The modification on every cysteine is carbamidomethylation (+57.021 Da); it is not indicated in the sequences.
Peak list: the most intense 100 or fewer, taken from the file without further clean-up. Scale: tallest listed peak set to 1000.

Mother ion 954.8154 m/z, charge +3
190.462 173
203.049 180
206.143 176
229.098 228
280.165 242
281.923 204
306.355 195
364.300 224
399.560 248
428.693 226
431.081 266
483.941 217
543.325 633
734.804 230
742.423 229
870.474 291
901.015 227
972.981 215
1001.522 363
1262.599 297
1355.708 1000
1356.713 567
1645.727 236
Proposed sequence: DASSAAVTVSELQFTPASVMQAQPSALR
Certainty: about even, 60%
Lower-ranked matches: none
Ion assignments: 543.33 -> y5+ | 742.42 -> y7+ | 870.47 -> y8+ | 1001.52 -> y9+ | 1355.71 -> y13+ | 1356.71 -> y13+ isotope

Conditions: The specimen is from Thermochaetoides thermophila. Sample conditions: material: purified mitochondrial complex I. Peptides were generated by digestion with trypsin. The mass spectrometer used was Orbitrap Fusion Lumos, with HCD as the fragmentation method.